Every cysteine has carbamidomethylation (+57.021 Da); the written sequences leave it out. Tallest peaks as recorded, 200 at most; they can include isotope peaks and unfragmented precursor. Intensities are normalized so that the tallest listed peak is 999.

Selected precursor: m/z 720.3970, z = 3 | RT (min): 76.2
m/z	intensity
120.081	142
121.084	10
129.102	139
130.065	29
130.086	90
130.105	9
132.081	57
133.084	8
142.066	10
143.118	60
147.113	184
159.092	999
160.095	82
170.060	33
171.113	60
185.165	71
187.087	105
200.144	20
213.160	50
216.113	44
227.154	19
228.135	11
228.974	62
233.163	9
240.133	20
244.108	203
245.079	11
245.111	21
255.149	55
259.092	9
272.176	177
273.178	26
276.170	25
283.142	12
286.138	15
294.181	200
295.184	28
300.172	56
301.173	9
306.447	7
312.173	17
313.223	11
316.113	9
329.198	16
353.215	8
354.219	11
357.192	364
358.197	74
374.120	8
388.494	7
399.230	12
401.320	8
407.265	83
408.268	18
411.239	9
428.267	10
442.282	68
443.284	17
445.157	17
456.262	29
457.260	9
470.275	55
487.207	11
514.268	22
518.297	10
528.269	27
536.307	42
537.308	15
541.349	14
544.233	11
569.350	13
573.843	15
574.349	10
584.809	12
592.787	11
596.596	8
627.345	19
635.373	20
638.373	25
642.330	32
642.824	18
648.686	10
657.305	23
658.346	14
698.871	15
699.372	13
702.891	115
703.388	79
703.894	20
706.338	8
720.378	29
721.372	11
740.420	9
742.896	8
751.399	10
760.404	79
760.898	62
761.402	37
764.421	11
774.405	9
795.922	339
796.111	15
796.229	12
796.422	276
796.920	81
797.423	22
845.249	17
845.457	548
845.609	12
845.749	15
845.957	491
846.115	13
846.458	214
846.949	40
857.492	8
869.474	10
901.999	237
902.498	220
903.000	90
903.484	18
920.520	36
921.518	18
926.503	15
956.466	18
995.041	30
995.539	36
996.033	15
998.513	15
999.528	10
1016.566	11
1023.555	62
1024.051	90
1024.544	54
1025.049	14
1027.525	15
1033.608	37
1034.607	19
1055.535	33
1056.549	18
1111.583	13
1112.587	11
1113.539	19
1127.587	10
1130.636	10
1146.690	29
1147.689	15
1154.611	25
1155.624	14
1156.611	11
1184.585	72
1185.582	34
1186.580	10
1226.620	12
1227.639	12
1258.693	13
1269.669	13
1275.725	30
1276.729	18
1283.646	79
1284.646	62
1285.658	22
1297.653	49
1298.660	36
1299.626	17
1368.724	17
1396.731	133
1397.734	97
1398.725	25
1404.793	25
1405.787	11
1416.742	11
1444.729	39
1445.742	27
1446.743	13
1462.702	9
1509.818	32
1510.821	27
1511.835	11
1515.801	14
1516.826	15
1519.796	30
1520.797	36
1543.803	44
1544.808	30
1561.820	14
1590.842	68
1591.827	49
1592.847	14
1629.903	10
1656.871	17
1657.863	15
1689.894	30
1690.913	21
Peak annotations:
120.081 imm. F
121.084 imm. F isotope
129.102 y1-H2O
130.086 y1-NH3
130.105 y1-H2O isotope
143.118 a2
147.113 y1
159.092 imm. W
160.095 imm. W isotope
171.113 b2
185.165 IV-CO internal
213.160 IV internal
216.113 GW-CO internal
244.108 GW internal
245.079 DE internal
245.111 GW internal isotope
259.092 EE internal
272.176 WI-CO internal
273.178 WI-CO internal isotope
276.170 y2-H2O
286.138 VAD internal
294.181 y2
295.184 y2 isotope
300.172 WI internal
301.173 WI internal isotope
316.113 ADE internal
329.198 a3
357.192 b3
358.197 b3 isotope
374.120 DEE internal
407.265 y3
408.268 y3 isotope
442.282 a4
443.284 a4 isotope
445.157 ADEE internal
456.262 GWIV internal
470.275 b4
487.207 DEEI internal
518.297 y4-H2O
536.307 y4
537.308 y4 isotope
541.349 a5
569.350 b5
573.843 y9 2+
574.349 y9 2+ isotope
635.373 y5
638.373 y10 2+
702.891 y11 2+
703.388 y11 2+ isotope
703.894 y11 2+ 2nd isotope
751.399 y12-H2O 2+
760.404 y12 2+
764.421 y6
795.922 y13 2+
796.422 y13 2+ isotope
796.920 y13 2+ 2nd isotope
797.423 y13 2+ 3rd isotope
845.457 y14 2+
845.957 y14 2+ isotope
846.458 y14 2+ 2nd isotope
901.999 y15 2+
902.498 y15 2+ isotope
903.000 y15 2+ 2nd isotope
903.484 y7-NH3
920.520 y7
921.518 y7 isotope
995.041 y16 2+
995.539 y16 2+ isotope
996.033 y16 2+ 2nd isotope
998.513 b17-NH3 2+
1016.566 y8-NH3
1023.555 y17 2+
1024.051 y17 2+ isotope
1024.544 y17 2+ 2nd isotope
1025.049 y17 2+ 3rd isotope
1033.608 y8
1034.607 y8 isotope
1146.690 y9
1147.689 y9 isotope
1258.693 y10-NH3
1275.725 y10
1276.729 y10 isotope
1519.796 y12
1520.797 y12 isotope
1590.842 y13
1689.894 y14
Suggested sequence: LGWIVADEEIIREVELFK, 99%
Mods: none
Calculated monoisotopic mass: 2158.1674 Da
Explained intensity: 74%
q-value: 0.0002

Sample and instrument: Protein cleavage by trypsin. Acquired on Orbitrap Exploris 480 with HCD.